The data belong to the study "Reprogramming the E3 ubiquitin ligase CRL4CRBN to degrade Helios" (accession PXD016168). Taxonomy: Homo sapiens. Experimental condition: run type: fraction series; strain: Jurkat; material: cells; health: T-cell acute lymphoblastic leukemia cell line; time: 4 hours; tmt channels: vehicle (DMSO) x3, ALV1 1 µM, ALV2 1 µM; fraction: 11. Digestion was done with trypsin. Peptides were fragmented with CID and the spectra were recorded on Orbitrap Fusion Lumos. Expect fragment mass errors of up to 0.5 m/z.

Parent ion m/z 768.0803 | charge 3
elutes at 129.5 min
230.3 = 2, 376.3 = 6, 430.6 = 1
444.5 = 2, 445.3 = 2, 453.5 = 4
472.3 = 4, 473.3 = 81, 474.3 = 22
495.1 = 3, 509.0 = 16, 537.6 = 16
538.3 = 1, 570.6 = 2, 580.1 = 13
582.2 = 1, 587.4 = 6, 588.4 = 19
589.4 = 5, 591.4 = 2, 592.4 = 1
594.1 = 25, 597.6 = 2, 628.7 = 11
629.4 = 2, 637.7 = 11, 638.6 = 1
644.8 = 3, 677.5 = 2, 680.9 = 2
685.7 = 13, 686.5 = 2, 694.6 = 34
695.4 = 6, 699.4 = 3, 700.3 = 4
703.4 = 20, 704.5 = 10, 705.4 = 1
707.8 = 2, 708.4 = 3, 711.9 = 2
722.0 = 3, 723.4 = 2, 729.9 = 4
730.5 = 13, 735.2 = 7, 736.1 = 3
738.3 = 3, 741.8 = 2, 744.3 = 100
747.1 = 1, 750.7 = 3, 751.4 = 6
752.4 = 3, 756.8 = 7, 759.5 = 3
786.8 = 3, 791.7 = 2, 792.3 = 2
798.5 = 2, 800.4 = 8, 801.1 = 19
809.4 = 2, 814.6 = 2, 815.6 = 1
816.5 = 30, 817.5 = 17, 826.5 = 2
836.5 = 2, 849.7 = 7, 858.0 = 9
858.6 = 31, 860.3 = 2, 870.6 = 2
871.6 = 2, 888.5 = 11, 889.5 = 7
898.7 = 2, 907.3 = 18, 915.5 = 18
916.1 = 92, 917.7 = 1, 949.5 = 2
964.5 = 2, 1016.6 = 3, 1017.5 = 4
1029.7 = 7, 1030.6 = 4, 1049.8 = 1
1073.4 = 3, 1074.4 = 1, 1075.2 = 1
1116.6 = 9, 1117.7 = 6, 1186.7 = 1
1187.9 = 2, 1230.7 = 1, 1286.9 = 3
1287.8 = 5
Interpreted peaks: b(11)^2 = 744.3; y(2) = 473.3; b(10)^2 = 694.6; y(5) = 816.5; b(8)^2 = 594.1; y(2) M+1 = 474.3; y(4) = 703.4; y(3) = 588.4; y(6) or b(14)^2 = 915.5; y(5) M+1 = 817.5; b(7)^2 = 537.6; b(6)^2 = 509.0; b(10)-18^2 or b(10)-17^2 = 685.7; b(9)-18^2 or b(9)-17^2 = 628.7; b(9)^2 = 637.7; b(5) = 888.5; y(4) M+1 = 704.5; y(8) = 1116.6; b(13)^2 = 858.0; b(12)^2 = 800.4; b(5) M+1 = 889.5; y(7) = 1029.7; y(8) M+1 = 1117.7; y(1) = 376.3; b(4) = 751.4; y(3) M+1 = 589.4; y(7) M+1 = 1030.6; b(6) = 1016.6; y(10) = 1286.9; b(4) M+1 = 752.4; b(3) = 591.4; y(11)^2 = 707.8
Assignment: (+229.16)-LTFC(+57.02)HQGLSNVLDDPK(+229.16)
ID confidence: 0.99
Modified residues: a TMT 6/10/11-plex tag on the N-terminus, carbamidomethylation on C4 and a TMT 6/10/11-plex tag on K16 | Formula: C96[13C]8H166N24[15N]2O30S | Calculated monoisotopic mass: 2301.2193 Da | Intensity explained: 60% | Protein: Dipeptidyl peptidase 9 (DPP9, Q86TI2) | Position in protein: 222-237 | Species: Homo sapiens | Precursor neutral mass: 2301.219 Da | Residues whose order the peaks leave open: L1-F3